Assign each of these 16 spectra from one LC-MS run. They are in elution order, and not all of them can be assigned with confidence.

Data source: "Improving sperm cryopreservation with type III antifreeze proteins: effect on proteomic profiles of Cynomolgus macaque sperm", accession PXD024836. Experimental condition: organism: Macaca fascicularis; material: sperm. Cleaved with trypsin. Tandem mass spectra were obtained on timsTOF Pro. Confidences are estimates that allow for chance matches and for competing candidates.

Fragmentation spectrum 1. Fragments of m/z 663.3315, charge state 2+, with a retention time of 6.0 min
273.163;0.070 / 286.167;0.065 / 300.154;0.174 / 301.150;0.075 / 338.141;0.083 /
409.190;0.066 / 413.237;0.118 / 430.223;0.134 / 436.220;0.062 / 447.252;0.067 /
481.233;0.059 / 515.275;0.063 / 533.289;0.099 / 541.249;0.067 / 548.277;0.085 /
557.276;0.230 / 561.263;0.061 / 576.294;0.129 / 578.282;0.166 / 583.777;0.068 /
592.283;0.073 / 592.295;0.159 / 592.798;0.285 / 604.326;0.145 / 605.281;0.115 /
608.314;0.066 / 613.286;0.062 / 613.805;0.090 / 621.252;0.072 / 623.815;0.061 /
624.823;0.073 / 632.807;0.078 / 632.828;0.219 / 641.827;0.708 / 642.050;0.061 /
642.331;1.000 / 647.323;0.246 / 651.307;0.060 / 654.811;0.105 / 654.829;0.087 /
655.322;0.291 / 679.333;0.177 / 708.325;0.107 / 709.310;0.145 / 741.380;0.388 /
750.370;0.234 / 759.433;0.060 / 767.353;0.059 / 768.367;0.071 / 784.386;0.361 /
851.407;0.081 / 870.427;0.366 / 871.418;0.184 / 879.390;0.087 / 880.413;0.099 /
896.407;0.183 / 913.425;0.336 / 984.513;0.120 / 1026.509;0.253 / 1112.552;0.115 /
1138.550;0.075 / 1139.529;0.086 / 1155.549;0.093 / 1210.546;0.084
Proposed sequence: VAEIEHAEK[+43.0058]EK
Posterior probability: 0.80
Runners-up: VAEIEHAEKEK[+43.0058], 0.10; anything else, 0.10
The doubt is over which residue is modified.
Peak assignments, taking the likeliest candidate:
300.15,b3
338.14,EHA internal
413.24,b4
430.22,y3-NH3
447.25,y3
576.29,y4
578.28,y9^2
605.28,y10-NH3^2
613.81,y10^2
647.32,y5
654.83,precursor-NH3^2
679.33,b6
750.37,b7
767.35,y6-NH3
784.39,y6
896.41,y7-NH3
913.43,y7
1026.51,y8
1155.55,y9

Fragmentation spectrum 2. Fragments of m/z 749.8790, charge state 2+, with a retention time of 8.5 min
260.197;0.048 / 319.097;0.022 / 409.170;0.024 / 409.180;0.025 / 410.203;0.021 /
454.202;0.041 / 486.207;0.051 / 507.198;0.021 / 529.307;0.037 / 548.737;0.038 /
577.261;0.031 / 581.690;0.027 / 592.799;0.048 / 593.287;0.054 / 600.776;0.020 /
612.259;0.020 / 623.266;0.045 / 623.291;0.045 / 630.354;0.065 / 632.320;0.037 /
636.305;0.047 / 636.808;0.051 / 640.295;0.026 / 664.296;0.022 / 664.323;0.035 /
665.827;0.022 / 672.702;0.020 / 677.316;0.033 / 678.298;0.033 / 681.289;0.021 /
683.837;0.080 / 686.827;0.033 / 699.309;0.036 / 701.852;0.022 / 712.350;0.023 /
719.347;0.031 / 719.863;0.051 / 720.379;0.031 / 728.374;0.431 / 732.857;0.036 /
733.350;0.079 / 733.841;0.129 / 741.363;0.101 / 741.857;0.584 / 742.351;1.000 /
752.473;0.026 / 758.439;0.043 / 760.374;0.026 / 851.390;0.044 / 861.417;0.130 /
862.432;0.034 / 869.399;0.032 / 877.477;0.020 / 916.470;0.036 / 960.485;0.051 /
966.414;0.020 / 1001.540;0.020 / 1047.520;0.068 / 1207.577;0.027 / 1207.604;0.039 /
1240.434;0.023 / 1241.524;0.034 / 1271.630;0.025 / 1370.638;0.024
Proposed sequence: K[+43.0058]YYQDKTGTVPR
Posterior probability: 0.30
Runners-up: anything else, 0.70
Peak assignments:
529.31,y5
630.35,y6
664.32,y11^2
741.36,precursor-NH3^2
758.44,y7
851.39,b6-H2O
869.40,b6
1001.54,y9

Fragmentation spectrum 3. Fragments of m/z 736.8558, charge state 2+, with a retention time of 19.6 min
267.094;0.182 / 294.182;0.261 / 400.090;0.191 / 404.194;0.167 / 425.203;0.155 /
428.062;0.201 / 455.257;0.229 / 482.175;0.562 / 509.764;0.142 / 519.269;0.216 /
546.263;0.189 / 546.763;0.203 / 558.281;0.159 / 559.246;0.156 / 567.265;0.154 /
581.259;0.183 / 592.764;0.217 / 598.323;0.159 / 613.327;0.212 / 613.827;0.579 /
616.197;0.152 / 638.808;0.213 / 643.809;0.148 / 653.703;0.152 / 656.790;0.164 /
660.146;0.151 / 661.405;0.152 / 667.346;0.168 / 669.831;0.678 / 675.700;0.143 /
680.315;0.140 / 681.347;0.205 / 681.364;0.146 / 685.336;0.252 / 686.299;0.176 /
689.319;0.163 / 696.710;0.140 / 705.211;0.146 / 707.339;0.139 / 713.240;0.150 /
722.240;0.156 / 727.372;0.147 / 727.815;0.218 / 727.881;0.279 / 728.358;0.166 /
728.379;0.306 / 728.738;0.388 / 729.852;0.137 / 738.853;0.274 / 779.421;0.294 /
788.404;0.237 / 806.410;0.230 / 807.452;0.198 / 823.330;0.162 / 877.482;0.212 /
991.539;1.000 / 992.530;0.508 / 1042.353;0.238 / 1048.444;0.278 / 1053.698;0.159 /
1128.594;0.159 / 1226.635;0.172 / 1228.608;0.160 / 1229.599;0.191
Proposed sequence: SC[+57.0215]PHPSEILGTFK
Posterior probability: 0.70
Runners-up: anything else, 0.30
Peak assignments:
294.18,y2
482.18,b4
581.26,b11-H2O^2
613.33,y11^2
807.45,y7
991.54,y9
1128.59,y10

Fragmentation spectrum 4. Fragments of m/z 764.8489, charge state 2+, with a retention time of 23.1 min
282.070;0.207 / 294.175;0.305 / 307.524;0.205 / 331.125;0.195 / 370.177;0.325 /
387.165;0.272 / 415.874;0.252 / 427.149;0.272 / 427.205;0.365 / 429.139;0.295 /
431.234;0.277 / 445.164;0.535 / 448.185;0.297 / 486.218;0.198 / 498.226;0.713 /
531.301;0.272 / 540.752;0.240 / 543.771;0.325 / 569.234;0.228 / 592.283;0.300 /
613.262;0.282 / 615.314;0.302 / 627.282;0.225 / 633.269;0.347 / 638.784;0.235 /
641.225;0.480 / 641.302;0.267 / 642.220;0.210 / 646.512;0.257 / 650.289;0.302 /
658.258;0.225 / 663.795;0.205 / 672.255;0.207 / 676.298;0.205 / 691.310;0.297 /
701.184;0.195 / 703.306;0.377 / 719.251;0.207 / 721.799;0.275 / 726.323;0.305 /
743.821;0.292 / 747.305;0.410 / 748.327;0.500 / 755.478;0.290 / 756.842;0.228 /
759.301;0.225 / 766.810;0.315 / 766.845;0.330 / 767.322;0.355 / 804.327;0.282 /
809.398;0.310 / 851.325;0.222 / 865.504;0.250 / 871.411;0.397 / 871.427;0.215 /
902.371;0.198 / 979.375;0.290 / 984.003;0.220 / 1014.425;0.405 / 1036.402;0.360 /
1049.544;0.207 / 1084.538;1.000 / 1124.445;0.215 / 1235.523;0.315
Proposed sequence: DNTNPNDEVVHFK
Posterior probability: 0.25
Runners-up: anything else, 0.75
Peak assignments:
331.13,b3
427.15,b4-H2O
431.23,y3
445.16,b4
641.30,y11-H2O^2
1084.54,y9
1235.52,b11

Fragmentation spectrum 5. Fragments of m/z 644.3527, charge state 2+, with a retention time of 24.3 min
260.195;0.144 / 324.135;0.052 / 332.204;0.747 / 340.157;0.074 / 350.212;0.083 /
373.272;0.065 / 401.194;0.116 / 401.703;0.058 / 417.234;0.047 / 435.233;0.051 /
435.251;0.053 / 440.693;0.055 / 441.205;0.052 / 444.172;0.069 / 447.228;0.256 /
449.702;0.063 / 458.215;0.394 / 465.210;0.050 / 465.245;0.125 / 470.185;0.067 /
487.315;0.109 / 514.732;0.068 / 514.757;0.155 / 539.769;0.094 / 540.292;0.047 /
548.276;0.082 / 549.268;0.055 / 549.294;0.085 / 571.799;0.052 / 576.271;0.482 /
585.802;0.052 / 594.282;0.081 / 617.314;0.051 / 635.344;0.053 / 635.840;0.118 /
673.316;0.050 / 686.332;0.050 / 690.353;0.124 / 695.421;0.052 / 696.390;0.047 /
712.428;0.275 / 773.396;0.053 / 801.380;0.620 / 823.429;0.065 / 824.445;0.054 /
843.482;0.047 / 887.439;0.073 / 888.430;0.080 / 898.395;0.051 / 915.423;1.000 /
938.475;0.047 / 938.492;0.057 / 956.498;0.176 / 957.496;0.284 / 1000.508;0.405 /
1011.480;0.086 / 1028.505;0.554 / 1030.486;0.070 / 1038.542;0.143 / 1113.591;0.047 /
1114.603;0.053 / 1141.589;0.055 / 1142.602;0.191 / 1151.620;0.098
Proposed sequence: HLVDE[-18.0106]PQNLIK
Posterior probability: 0.45
Runners-up: HLVD[-18.0106]EPQNLIK, 0.25; anything else, 0.30
The doubt is over which residue is modified.
Peak assignments, taking the likeliest candidate:
260.20,y2
332.20,b3-H2O
340.16,PQN internal
350.21,b3
401.19,b7^2
447.23,b4-H2O
449.70,b8-NH3^2
458.22,b8^2
465.25,b4
487.32,y4
514.76,b9^2
548.28,a5
576.27,b5
635.34,precursor-H2O^2
635.84,precursor-NH3^2
712.43,y6
801.38,b7
898.40,b8-NH3
915.42,b8
938.49,y8
1000.51,a9
1011.48,b9-NH3
1028.51,b9
1113.59,a10
1114.60,a10 isotope
1141.59,b10

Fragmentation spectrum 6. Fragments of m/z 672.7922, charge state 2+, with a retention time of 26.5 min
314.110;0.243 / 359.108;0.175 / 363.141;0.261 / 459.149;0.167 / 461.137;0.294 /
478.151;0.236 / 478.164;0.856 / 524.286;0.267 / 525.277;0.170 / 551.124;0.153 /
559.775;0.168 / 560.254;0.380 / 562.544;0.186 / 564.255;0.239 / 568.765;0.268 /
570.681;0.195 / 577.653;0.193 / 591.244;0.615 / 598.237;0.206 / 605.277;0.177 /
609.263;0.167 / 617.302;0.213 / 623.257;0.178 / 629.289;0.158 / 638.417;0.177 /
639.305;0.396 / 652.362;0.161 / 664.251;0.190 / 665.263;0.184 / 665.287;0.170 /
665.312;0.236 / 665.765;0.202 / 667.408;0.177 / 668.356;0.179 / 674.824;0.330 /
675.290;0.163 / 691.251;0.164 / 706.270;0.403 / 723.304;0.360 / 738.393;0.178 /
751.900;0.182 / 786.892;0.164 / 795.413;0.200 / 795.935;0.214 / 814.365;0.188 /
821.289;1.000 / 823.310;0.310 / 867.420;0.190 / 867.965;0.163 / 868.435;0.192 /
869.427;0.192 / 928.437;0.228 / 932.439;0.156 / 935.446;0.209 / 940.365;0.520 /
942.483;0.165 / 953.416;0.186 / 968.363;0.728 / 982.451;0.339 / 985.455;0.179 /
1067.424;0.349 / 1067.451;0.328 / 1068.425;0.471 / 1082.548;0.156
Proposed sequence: [-18.0106]-ENHDIDDFVMK
Posterior probability: 0.70
Runners-up: anything else, 0.30
Peak assignments:
363.14,b3
461.14,b4-NH3
478.16,b4
524.29,y4
560.25,y9^2
591.24,b5
639.31,y5
706.27,b6
821.29,b7
867.42,y7
940.37,a8
968.36,b8
982.45,y8
1067.45,b9

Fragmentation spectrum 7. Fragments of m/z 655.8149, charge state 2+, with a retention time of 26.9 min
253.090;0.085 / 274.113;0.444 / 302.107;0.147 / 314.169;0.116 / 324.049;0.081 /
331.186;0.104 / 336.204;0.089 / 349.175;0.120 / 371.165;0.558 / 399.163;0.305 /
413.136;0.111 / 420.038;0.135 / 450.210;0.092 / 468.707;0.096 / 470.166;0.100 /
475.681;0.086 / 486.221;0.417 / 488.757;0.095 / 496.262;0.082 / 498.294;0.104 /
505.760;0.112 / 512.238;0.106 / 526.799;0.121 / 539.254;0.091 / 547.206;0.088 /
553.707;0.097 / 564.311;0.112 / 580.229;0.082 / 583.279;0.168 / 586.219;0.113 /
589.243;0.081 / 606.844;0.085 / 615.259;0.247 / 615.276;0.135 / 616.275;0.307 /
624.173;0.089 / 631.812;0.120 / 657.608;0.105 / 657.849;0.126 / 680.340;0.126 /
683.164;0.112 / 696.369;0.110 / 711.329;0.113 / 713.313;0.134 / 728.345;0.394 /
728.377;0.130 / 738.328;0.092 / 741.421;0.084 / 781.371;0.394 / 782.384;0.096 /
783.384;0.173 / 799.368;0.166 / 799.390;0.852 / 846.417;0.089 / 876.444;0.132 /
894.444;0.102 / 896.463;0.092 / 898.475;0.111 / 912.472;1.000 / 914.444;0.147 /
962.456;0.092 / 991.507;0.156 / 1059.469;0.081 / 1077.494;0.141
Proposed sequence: GD[-18.0106]FPIALEHDSK
Posterior probability: 0.55
Runners-up: anything else, 0.45
Peak assignments:
253.09,HD internal
274.11,a3
302.11,b3
314.17,ALE internal
349.18,y3
399.16,b4
486.22,y4
496.26,y9-H2O^2
512.24,b5
539.25,b10^2
583.28,b6
615.28,y5
696.37,b7
711.33,y6-NH3
728.35,y6
781.37,y7-H2O
799.39,y7
912.47,y8
962.46,b9
991.51,y9-H2O
1059.47,b10-H2O
1077.49,b10

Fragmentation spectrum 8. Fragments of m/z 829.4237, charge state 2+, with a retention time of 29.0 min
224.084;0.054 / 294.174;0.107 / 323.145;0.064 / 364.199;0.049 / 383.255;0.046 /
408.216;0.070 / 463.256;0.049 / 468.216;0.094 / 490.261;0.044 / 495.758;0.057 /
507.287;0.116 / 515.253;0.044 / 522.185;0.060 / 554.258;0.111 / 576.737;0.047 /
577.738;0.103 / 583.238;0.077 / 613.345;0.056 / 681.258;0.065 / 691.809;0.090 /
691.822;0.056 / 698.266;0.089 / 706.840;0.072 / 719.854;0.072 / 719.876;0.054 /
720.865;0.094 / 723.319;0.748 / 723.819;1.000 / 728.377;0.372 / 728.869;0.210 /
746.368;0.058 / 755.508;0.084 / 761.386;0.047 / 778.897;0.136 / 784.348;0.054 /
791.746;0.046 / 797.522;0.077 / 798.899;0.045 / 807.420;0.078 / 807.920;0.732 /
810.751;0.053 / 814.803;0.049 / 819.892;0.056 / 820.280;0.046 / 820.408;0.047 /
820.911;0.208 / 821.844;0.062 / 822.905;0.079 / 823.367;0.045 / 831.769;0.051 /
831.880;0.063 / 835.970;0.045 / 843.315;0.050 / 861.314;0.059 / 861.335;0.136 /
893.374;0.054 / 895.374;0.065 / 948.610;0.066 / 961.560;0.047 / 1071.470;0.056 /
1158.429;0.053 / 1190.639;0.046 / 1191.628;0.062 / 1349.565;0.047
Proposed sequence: TTHQDDYPIK[+43.0058]GLVK
Posterior probability: 0.70
Runners-up: TTHQDDYPIKGLVK[+43.0058], 0.20
The doubt is over which residue is modified.
Peak assignments, taking the likeliest candidate:
468.22,b4
583.24,b5
681.26,b6-NH3
698.27,b6
706.84,b12^2
719.88,y12-NH3^2
728.38,y12^2
778.90,y13^2
797.52,y7
820.41,precursor-H2O^2
820.91,precursor-NH3^2
843.32,b7-H2O
861.34,b7
1071.47,b9
1190.64,y10

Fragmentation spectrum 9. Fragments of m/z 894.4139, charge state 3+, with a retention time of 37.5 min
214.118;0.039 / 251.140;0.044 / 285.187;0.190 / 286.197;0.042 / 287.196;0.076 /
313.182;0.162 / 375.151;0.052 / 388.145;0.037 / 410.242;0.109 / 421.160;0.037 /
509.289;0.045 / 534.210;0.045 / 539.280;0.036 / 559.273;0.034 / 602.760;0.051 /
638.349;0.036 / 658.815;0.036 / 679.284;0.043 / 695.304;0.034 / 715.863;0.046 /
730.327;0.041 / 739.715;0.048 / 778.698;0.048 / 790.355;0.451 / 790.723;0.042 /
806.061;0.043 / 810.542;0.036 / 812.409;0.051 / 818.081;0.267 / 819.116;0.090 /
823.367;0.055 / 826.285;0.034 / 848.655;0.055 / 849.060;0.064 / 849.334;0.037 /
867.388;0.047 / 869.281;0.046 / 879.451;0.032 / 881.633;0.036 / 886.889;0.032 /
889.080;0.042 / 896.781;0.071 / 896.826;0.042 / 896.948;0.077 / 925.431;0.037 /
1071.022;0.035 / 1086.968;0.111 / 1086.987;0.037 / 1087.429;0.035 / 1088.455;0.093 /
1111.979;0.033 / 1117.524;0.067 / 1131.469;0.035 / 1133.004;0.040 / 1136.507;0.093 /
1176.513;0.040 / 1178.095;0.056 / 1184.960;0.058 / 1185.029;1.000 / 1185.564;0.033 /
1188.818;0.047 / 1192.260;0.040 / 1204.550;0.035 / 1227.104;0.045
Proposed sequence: AAAVPVEFQEHHLSEVQN[+0.9840]MASEEK
Posterior probability: 0.15
Runners-up: AAAVPVEFQEHHLSEVQ[+0.9840]NMASEEK, 0.05; AAAVPVEFQ[+0.9840]EHHLSEVQNMASEEK, 0.05; anything else, 0.75
The doubt is over which residue is modified.
Peak assignments, taking the likeliest candidate:
214.12,b3
313.18,b4
410.24,b5
638.35,b7
658.82,b12^2
1086.99,y18^2
1136.51,y19^2
1176.51,y20-NH3^2
1185.03,y20^2

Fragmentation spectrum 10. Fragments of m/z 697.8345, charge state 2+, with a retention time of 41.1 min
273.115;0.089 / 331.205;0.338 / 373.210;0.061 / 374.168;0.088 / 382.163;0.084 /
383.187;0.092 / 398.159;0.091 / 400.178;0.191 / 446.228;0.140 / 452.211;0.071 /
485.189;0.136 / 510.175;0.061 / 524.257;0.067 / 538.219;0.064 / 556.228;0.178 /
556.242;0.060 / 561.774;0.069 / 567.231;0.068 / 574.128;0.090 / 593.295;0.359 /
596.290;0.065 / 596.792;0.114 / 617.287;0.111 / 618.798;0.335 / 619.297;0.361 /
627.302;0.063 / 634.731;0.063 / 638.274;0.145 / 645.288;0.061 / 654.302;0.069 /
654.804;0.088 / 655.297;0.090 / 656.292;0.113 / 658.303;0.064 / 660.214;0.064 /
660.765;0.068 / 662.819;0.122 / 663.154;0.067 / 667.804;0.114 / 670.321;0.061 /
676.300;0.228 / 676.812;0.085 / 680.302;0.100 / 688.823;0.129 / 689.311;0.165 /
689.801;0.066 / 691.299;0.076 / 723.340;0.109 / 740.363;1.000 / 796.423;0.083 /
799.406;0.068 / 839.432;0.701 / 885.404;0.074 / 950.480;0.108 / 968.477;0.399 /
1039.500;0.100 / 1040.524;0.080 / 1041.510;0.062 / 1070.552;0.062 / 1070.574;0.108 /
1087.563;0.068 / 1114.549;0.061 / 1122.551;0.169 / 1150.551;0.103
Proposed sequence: ASNT[-18.0106]AEVFFDGVR
Posterior probability: 0.90
Runners-up: -
Peak assignments:
273.12,b3
331.21,y3
383.19,T[-18.0106]AEV internal
398.16,NT[-18.0106]AE internal
446.23,y4
538.22,b6-H2O
556.24,b6
561.77,y10^2
593.30,y5
618.80,y11^2
619.30,y11^2 isotope
627.30,a7
638.27,b7-NH3
655.30,b7
688.82,precursor-H2O^2
689.31,precursor-NH3^2
723.34,y6-NH3
740.36,y6
839.43,y7
950.48,y8-H2O
968.48,y8
1039.50,y9
1122.55,y10

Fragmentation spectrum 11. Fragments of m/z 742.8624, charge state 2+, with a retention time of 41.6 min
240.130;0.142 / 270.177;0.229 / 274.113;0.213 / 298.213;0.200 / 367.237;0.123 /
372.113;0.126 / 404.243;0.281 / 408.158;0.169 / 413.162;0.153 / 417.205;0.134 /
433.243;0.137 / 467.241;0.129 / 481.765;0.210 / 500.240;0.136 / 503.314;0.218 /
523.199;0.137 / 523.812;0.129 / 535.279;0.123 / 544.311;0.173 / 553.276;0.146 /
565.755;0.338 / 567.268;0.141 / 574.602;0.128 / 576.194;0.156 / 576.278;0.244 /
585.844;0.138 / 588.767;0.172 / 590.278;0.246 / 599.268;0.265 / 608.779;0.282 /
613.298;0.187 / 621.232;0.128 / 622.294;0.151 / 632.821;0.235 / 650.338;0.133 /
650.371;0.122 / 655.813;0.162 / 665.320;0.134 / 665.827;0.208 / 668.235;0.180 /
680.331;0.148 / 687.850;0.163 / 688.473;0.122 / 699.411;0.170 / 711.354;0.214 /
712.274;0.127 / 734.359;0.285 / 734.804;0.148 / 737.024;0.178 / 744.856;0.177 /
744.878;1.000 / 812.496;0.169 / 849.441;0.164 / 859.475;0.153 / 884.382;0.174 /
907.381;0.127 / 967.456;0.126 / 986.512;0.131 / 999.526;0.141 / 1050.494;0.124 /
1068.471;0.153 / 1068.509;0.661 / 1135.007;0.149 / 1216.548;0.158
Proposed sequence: GVLM[+15.9949]TDSDFVSAVK
Posterior probability: 0.85
Runners-up: anything else, 0.15
Peak assignments:
270.18,b3
404.24,y4
417.21,b4
500.24,b5-H2O
503.31,y5
599.27,y11-H2O^2
650.37,y6
655.81,y12-H2O^2
734.36,precursor-NH3^2
967.46,y9
1050.49,y10-H2O
1068.51,y10

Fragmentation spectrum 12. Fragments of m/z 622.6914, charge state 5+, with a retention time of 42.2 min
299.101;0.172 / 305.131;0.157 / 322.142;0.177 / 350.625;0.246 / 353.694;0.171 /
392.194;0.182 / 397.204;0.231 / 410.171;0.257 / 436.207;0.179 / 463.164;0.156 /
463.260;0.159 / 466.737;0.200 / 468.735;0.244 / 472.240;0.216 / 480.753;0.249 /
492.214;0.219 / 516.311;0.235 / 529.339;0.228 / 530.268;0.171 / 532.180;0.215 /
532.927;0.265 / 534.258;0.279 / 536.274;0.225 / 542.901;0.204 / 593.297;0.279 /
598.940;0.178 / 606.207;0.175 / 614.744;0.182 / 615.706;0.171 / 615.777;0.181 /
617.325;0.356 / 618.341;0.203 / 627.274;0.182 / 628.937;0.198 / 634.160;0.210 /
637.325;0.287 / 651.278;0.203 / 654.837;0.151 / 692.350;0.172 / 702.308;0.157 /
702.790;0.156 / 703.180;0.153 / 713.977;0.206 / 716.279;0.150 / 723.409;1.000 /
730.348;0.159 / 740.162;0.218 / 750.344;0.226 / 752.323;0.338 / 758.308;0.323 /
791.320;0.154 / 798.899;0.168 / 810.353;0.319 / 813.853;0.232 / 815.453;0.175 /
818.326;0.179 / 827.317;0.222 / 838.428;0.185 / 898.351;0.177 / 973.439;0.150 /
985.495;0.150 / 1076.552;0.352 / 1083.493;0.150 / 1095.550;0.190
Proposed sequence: no reliable match

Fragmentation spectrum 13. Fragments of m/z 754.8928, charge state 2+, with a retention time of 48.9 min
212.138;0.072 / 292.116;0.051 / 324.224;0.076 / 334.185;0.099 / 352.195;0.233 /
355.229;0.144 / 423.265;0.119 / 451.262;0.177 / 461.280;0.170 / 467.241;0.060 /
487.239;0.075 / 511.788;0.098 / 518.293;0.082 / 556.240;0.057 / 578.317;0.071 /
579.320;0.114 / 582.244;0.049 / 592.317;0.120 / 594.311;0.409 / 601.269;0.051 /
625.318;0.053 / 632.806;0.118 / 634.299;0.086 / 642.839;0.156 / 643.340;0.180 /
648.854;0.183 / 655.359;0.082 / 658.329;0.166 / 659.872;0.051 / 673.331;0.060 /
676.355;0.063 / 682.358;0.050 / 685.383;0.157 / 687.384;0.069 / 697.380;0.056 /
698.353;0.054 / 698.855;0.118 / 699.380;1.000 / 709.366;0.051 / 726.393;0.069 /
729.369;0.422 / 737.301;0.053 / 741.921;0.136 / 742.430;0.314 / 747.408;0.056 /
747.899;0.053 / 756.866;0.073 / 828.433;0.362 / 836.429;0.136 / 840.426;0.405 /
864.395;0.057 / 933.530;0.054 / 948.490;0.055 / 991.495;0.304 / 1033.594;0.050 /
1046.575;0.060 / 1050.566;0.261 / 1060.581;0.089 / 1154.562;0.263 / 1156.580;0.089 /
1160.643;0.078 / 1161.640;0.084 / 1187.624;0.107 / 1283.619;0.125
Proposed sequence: ILQYYVAELDAT[-18.0106]K
Posterior probability: 0.50
Runners-up: ILQYYVAELD[-18.0106]ATK, 0.20; ILQYYVAE[-18.0106]LDATK, 0.15
The doubt is over which residue is modified.
Peak assignments, taking the likeliest candidate:
212.14,y2-H2O
355.23,b3
518.29,b4
632.81,y11-H2O^2
658.33,y6
698.35,y12^2
729.37,y7
828.43,y8
991.50,y9
1154.56,y10

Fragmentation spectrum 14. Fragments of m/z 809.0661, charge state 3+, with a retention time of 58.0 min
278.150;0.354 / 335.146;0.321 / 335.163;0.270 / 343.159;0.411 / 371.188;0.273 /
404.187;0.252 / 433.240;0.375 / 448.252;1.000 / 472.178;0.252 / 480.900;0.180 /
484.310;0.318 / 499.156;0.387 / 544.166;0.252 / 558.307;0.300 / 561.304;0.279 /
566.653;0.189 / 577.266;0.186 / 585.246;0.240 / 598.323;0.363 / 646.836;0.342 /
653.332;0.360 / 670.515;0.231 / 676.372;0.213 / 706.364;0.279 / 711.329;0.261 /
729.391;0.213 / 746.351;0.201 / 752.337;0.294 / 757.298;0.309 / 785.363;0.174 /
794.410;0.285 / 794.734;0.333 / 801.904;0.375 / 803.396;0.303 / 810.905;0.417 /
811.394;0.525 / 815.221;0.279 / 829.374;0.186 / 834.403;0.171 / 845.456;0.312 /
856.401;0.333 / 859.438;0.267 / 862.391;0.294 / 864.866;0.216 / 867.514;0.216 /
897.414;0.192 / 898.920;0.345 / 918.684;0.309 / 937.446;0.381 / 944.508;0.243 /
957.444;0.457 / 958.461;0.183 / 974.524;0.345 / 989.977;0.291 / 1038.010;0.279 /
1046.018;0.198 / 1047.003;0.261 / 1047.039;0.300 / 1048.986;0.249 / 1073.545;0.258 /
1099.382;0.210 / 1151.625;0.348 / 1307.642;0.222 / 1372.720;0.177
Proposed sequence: YK[+43.0058]LFQQQQLTFTAALEHC[+57.0215]R
Posterior probability: 0.40
Runners-up: anything else, 0.60
Peak assignments:
335.15,y2
335.16,b2
448.25,b3
785.36,y6
803.40,precursor-NH3^3
834.40,b6-NH3
856.40,y7
957.44,y8
1046.02,b17^2

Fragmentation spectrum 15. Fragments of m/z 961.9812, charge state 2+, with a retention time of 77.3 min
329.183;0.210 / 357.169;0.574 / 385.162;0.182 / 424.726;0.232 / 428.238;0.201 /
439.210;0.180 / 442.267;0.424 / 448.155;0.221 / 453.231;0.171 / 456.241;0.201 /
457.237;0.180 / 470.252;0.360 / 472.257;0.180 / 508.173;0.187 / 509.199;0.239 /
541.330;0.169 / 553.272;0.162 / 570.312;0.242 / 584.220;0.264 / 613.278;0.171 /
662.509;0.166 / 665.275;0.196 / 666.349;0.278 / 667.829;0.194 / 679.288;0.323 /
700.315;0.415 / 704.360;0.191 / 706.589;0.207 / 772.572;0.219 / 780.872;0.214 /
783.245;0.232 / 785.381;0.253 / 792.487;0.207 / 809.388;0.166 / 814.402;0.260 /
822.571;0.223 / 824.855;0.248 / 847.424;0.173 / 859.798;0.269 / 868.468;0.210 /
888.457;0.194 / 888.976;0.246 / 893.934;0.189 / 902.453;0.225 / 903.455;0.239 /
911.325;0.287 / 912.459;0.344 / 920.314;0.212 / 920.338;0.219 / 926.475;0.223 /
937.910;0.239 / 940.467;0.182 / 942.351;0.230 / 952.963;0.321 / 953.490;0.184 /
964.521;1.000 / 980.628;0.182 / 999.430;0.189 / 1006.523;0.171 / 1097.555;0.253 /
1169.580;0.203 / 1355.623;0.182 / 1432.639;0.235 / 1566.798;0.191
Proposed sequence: LNEIVDAANAVISHIDQT
Posterior probability: 0.70
Runners-up: anything else, 0.30
Peak assignments:
329.18,a3
357.17,b3
453.23,b4-NH3
470.25,b4
613.28,y5
666.35,b6-H2O
700.32,y6
809.39,b8-NH3
893.93,b17-NH3^2
902.45,b17^2
912.46,y8
940.47,b9
952.96,precursor-H2O^2
953.49,precursor-NH3^2
1097.56,y10
1566.80,y15

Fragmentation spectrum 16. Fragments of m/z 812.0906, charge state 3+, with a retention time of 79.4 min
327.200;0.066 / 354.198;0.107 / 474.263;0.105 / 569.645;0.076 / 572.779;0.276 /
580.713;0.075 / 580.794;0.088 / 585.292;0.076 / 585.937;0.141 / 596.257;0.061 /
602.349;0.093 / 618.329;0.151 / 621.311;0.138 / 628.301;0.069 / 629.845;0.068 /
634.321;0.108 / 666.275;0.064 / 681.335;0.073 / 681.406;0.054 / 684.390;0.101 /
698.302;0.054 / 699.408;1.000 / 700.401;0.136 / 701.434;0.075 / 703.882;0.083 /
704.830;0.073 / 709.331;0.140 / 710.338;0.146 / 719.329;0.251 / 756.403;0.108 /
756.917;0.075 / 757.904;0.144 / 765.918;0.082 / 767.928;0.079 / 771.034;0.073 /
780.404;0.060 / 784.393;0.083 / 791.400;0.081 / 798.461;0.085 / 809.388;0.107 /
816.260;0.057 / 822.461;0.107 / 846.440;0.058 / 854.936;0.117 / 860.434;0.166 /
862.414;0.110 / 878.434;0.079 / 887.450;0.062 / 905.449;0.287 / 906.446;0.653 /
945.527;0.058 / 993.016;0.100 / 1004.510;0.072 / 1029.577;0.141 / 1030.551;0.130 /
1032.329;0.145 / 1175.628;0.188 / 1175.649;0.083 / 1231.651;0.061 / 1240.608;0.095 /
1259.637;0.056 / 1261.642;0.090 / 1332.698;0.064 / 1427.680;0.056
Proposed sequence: PPTGPGMAPVPTGVFTDIPISNIR
Posterior probability: 0.60
Runners-up: anything else, 0.40
Peak assignments:
602.35,y5
681.34,a8
681.41,y6-H2O
699.41,y6
709.33,b8
756.40,y14-H2O^2
756.92,y14-NH3^2
887.45,b10-H2O
905.45,b10
993.02,y19^2
1175.65,y10
1259.64,b14